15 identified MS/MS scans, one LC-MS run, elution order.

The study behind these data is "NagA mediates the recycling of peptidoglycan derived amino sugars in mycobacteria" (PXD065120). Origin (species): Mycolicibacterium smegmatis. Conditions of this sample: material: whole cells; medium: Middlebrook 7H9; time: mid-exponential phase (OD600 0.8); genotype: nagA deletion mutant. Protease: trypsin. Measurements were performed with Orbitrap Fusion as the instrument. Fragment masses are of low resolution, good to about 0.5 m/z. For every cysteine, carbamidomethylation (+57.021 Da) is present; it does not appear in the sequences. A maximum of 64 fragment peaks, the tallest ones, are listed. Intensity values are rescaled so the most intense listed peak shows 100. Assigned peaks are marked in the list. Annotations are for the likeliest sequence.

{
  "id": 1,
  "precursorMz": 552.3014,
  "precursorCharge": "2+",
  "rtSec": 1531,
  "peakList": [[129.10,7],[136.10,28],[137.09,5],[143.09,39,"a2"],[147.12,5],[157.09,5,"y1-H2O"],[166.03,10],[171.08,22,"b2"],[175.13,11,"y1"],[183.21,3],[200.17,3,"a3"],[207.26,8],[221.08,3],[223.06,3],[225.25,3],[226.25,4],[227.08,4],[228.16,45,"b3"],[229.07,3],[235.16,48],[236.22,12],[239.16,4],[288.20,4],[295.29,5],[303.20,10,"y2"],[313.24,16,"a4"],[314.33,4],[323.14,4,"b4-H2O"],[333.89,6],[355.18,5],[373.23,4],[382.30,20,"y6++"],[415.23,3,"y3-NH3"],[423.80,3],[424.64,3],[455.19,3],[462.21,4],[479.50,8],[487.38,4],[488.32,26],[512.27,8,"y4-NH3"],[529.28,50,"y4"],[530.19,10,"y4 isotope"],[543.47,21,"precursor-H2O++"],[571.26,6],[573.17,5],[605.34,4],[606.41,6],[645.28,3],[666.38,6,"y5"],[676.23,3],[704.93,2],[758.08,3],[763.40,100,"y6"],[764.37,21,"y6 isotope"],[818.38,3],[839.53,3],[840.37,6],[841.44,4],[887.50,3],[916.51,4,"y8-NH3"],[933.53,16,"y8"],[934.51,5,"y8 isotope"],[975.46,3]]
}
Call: AVGIPHPEQR
Estimated probability: 99%
PTMs: none; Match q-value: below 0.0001; Organism: Mycolicibacterium smegmatis; Observed mass: 1102.588 Da

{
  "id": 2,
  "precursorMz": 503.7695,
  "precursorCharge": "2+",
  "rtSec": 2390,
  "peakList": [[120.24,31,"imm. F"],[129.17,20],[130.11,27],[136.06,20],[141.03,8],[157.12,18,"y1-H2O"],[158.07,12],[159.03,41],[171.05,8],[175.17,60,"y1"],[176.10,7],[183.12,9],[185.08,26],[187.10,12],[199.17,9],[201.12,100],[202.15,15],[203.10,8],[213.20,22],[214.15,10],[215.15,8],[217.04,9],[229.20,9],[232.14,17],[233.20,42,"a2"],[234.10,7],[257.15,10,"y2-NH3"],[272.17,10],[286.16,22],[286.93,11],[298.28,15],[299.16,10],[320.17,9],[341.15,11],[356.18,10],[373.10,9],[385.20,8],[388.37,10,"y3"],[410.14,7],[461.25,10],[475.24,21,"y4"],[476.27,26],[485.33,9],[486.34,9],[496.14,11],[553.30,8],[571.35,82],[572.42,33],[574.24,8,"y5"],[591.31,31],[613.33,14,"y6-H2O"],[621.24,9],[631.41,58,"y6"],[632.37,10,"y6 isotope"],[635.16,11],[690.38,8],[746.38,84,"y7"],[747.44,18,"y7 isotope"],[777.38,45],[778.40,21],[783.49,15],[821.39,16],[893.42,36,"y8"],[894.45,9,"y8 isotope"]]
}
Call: IFDGVSNVR
Estimated probability: 99%
PTMs: none; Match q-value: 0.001; Organism: Mycolicibacterium smegmatis; Observed mass: 1005.524 Da

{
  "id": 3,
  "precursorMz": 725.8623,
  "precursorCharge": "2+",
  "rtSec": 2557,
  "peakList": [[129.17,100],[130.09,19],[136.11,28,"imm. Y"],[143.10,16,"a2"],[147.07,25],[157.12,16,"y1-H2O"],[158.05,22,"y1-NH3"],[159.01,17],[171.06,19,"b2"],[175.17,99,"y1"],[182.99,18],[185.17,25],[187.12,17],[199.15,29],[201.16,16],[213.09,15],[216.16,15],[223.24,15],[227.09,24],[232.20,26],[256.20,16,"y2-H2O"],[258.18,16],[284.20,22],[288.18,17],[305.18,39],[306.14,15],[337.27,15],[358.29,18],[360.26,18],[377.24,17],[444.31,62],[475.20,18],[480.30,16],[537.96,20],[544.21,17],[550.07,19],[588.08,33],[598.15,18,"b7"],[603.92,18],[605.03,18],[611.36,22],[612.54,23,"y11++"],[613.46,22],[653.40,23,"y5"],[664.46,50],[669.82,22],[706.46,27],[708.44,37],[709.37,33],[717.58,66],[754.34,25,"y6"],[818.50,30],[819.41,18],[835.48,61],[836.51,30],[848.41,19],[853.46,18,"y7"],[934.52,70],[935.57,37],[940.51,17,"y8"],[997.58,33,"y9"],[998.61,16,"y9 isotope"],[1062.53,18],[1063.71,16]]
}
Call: AVGPEGSVTSYEVR
Estimated probability: 98%
PTMs: none; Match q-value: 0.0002; Organism: Mycolicibacterium smegmatis; Observed mass: 1449.710 Da

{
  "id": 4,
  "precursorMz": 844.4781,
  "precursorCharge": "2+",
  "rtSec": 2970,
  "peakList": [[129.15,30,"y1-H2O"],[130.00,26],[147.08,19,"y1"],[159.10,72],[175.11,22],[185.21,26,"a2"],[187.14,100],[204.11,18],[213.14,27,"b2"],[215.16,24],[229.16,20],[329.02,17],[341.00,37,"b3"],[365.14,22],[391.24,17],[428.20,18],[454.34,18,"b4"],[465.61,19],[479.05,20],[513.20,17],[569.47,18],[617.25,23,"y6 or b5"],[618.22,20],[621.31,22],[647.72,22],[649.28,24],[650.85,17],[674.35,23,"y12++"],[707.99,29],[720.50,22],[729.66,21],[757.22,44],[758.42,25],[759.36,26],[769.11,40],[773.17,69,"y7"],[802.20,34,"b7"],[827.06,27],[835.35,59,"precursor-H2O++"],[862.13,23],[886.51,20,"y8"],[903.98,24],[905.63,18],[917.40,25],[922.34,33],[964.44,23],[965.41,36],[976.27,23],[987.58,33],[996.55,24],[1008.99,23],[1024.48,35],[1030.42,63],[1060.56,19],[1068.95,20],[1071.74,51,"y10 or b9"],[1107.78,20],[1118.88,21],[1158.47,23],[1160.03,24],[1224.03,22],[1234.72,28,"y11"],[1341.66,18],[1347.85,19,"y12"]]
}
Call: VLQIYNALRPNASTK
Estimated probability: 99%
PTMs: none; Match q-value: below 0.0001; Observed mass: 1686.942 Da

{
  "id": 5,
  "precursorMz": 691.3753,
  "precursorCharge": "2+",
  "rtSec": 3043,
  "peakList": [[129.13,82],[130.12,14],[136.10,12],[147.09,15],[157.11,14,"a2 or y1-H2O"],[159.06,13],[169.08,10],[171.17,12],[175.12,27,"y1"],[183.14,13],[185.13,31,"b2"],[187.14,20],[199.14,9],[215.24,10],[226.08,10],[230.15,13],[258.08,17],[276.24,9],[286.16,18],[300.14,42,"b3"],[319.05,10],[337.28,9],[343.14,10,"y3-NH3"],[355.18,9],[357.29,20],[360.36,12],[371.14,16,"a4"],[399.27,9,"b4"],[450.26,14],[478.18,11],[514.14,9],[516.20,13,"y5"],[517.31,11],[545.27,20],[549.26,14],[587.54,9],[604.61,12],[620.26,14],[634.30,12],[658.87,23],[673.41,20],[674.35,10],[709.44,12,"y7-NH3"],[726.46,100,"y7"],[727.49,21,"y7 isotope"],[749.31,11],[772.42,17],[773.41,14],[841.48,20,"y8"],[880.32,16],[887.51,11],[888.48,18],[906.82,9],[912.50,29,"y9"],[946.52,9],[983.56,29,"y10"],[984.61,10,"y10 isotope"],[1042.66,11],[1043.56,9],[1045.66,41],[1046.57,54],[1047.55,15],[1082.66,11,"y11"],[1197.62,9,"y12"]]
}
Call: IADVAADPIGVNAR
Estimated probability: 99%
PTMs: none; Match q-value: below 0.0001; Organism: Mycolicibacterium smegmatis; Observed mass: 1380.736 Da

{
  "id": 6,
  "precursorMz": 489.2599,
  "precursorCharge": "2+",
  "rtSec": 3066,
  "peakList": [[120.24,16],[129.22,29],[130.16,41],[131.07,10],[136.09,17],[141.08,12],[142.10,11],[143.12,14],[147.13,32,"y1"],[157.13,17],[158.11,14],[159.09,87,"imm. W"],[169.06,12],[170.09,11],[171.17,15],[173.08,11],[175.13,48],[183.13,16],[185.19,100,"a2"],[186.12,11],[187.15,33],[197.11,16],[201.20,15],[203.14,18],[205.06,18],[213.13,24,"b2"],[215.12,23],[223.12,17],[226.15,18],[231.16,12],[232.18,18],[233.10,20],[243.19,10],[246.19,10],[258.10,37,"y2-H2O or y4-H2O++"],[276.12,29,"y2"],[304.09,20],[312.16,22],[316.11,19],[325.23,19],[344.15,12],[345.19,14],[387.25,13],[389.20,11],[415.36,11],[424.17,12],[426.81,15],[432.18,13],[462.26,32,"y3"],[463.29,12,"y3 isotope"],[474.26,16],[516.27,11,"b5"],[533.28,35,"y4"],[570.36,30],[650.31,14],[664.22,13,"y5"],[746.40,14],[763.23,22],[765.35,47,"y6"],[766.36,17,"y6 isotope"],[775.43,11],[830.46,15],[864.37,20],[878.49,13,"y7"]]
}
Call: VLTMAWEK
Estimated probability: 99%
PTMs: none; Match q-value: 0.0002; Organism: Mycolicibacterium smegmatis; Observed mass: 976.505 Da

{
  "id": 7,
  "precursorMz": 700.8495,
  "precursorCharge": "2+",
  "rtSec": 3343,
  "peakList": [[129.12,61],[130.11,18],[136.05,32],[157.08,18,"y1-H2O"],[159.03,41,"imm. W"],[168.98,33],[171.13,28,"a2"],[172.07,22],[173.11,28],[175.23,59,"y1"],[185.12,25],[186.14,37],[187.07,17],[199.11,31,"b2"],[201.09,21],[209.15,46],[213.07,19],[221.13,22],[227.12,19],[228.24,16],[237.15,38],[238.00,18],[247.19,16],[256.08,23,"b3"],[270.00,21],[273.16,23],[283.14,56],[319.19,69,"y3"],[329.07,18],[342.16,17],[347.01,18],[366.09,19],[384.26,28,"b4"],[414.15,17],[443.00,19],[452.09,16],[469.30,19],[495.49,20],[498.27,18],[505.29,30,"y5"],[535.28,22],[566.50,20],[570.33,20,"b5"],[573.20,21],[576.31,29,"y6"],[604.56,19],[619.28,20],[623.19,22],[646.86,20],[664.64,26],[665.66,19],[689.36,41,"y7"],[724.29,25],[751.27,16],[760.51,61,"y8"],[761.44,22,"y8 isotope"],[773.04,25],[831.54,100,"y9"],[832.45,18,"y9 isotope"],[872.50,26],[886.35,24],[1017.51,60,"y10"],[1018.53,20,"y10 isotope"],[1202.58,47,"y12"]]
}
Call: TPGQWAALAADGSR
Estimated probability: 99%
PTMs: none; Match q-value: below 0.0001; Organism: Mycolicibacterium smegmatis; Observed mass: 1399.684 Da

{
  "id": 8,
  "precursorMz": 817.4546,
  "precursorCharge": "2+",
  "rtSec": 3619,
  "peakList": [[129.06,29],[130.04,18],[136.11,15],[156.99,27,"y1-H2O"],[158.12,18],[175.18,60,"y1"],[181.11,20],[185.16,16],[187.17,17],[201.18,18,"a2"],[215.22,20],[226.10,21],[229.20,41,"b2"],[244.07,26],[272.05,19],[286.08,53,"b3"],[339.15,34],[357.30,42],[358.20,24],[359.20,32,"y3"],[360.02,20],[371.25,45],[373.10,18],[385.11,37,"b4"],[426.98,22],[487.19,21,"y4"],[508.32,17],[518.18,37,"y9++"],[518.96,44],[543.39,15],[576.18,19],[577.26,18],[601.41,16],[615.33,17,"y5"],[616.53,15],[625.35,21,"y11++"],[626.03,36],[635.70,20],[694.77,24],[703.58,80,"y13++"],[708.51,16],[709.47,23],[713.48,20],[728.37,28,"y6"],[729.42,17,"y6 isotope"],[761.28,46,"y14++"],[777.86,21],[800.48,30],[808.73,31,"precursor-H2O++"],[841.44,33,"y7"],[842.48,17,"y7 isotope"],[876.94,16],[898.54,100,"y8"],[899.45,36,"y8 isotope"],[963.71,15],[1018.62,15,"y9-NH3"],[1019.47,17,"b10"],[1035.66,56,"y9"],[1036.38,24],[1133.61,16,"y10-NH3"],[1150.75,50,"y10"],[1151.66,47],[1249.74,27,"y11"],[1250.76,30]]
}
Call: IDGVVDHGLLQQAIR
Estimated probability: 99%
PTMs: none; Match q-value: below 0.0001; Observed mass: 1632.895 Da

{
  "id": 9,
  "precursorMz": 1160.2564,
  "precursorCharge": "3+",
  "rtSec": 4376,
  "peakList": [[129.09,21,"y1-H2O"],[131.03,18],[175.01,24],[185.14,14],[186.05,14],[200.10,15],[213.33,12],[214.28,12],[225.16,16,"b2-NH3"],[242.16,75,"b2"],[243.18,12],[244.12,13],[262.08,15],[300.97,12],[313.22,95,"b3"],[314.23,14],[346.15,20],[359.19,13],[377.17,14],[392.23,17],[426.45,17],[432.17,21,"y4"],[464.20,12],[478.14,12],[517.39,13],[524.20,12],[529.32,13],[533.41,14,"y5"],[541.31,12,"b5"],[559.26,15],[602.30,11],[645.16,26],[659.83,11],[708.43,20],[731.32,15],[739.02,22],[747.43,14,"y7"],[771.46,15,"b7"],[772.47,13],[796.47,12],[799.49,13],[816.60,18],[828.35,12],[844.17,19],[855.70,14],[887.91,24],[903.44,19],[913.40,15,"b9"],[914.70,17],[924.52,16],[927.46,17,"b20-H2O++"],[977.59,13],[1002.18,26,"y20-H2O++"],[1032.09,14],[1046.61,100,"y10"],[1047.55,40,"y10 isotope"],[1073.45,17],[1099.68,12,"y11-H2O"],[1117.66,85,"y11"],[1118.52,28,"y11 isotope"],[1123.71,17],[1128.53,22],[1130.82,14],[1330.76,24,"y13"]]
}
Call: IQAIDETAAASSGDKDVAGANYNVAPTTTITSVVK
Estimated probability: 90%
PTMs: none; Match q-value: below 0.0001; Observed mass: 3477.747 Da

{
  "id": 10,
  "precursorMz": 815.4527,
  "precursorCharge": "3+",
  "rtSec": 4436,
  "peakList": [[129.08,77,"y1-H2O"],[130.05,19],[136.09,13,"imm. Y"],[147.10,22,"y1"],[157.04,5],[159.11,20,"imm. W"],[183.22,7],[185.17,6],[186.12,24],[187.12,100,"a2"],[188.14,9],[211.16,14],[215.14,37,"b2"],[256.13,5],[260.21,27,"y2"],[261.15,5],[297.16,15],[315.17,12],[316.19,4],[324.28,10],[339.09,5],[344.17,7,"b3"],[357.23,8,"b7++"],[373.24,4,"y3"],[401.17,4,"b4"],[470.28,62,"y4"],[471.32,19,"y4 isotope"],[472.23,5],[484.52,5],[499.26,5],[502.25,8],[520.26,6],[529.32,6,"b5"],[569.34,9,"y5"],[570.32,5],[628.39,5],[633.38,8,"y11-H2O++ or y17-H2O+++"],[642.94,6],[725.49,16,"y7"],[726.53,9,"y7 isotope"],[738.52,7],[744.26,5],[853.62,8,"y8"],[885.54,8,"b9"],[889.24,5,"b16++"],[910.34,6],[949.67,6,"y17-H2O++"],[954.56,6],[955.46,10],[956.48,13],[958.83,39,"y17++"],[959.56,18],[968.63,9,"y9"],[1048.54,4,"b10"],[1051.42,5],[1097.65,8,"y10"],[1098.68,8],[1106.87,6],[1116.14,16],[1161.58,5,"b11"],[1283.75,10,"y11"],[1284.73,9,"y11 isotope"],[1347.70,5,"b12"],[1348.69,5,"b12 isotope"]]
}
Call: TIEGKPSATYLWEDKGVVPLLK
Estimated probability: 99%
PTMs: none; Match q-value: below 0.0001; Organism: Mycolicibacterium smegmatis; Observed mass: 2443.336 Da

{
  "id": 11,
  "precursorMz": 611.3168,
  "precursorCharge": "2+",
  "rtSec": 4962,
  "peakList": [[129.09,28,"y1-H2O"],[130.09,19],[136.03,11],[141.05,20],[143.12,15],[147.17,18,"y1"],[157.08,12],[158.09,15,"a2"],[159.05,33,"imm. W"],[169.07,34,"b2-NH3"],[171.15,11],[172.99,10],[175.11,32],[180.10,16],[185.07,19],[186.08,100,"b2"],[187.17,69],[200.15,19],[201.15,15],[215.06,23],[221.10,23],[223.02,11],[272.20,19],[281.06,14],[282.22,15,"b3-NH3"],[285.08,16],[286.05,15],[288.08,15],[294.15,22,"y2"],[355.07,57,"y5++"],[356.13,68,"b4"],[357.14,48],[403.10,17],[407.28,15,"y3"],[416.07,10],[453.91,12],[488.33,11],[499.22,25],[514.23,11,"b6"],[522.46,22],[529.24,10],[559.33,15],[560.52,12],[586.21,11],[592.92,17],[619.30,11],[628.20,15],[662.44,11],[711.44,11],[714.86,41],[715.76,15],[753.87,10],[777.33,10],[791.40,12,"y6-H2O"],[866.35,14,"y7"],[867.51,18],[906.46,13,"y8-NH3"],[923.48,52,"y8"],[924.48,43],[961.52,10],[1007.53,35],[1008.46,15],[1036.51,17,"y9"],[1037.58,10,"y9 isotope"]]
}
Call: ANIGGTWDLFK
Estimated probability: 99%
PTMs: none; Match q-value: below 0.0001; Organism: Mycolicibacterium smegmatis; Observed mass: 1220.619 Da

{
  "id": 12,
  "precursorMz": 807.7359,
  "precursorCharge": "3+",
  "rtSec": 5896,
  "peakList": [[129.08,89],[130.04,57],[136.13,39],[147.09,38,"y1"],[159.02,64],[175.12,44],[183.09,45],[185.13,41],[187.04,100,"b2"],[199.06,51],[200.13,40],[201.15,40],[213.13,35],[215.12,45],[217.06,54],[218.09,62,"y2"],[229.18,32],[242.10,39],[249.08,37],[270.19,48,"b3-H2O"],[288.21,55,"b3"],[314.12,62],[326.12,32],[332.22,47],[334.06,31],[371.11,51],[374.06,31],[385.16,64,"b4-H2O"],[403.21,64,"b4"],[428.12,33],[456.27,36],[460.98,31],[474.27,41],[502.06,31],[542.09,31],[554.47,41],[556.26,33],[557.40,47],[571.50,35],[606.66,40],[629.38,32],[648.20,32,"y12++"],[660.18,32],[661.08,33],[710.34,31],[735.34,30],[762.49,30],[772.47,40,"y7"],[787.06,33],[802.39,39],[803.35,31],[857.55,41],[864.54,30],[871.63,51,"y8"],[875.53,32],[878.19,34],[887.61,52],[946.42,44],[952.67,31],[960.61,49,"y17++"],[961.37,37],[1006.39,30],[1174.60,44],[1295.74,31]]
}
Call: ADTDVFTTFEGDNHVLTQLVAK
Estimated probability: 90%
PTMs: none; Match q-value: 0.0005; Organism: Mycolicibacterium smegmatis; Observed mass: 2420.186 Da

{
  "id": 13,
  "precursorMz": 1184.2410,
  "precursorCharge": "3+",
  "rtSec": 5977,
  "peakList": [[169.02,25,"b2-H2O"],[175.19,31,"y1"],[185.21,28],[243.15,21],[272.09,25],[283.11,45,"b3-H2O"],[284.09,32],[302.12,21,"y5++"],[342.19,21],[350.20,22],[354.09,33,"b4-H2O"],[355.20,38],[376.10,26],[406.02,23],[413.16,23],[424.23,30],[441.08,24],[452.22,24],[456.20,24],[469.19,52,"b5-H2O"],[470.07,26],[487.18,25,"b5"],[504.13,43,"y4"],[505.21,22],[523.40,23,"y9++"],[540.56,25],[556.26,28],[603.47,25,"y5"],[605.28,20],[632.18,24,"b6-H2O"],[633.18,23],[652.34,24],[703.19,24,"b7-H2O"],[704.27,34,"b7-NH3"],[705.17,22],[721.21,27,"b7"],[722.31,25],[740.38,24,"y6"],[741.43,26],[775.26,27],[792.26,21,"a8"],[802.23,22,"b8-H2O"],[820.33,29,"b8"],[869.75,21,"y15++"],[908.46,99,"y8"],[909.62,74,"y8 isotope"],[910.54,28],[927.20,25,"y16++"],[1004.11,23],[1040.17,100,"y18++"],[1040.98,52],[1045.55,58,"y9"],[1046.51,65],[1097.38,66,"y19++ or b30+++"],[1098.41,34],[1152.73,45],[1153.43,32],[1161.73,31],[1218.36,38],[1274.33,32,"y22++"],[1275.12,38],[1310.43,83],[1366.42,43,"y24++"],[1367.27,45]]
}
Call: EGNADYAVIALLQNPEDVDTYVDHPAHVELSR
Estimated probability: 90%
PTMs: none; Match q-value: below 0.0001; Organism: Mycolicibacterium smegmatis; Observed mass: 3549.701 Da

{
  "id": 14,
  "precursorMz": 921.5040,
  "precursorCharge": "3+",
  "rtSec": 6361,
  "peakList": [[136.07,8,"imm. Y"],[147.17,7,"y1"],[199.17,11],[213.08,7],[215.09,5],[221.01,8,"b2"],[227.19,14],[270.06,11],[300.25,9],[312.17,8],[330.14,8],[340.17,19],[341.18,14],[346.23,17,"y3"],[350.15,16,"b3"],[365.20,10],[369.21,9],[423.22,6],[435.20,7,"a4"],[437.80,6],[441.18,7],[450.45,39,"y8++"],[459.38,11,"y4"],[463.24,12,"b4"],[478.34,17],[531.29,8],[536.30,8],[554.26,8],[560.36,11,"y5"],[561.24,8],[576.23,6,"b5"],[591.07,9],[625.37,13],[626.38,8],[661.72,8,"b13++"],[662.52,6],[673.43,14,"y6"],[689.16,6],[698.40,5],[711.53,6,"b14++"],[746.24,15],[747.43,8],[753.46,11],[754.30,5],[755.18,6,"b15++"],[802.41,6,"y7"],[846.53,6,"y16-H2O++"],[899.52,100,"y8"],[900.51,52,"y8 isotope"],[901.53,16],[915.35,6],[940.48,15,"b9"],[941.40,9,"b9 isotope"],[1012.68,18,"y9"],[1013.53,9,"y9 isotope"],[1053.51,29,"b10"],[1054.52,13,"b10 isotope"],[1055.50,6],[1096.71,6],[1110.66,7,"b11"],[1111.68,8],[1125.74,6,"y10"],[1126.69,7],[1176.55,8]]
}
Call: YGELLGGHLIGPDVSELLPELTLAQK
Estimated probability: 99%
PTMs: none; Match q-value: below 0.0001; Organism: Mycolicibacterium smegmatis; Observed mass: 2761.490 Da

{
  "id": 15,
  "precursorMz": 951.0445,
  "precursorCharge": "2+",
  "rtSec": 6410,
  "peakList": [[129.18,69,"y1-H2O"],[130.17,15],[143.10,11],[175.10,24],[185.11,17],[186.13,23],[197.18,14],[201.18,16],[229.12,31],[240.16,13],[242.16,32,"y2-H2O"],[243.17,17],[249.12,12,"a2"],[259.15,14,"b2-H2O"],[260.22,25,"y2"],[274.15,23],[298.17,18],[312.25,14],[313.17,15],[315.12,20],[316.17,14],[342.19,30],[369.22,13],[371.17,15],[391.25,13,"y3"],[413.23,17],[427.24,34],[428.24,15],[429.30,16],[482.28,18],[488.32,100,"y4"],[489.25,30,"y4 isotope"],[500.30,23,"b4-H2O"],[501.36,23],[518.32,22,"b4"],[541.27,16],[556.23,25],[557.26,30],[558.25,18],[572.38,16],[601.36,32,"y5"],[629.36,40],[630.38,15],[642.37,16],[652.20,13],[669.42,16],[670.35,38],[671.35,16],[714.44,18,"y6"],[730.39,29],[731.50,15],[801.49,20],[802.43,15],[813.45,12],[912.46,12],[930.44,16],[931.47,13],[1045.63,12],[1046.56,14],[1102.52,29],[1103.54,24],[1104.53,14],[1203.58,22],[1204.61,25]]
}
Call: FEKLDEALQIILPMLK
Estimated probability: 90%
PTMs: none; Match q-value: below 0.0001; Organism: Mycolicibacterium smegmatis; Observed mass: 1900.074 Da